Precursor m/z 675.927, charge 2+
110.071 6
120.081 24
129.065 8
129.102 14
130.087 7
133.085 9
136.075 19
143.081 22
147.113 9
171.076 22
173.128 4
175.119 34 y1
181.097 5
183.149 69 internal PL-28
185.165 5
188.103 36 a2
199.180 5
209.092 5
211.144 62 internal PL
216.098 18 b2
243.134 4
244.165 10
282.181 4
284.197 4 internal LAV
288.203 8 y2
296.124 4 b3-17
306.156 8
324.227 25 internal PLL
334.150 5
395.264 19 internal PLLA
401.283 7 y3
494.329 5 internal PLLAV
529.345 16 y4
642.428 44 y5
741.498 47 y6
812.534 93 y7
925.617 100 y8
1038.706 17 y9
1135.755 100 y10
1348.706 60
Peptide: NTPLLAVLQLLR (99%)
Explained intensity: 73%
Bond coverage: 10 of 11
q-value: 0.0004
Neutral mass: 1349.839 Da
Residues whose order the peaks leave open: N1-T2

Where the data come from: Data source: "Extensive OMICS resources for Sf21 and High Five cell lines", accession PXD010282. The study's record names Spodoptera frugiperda and Trichoplusia ni. Digestion of the proteins employed trypsin. Charge deconvolution was applied to those fragments whose charge was readable.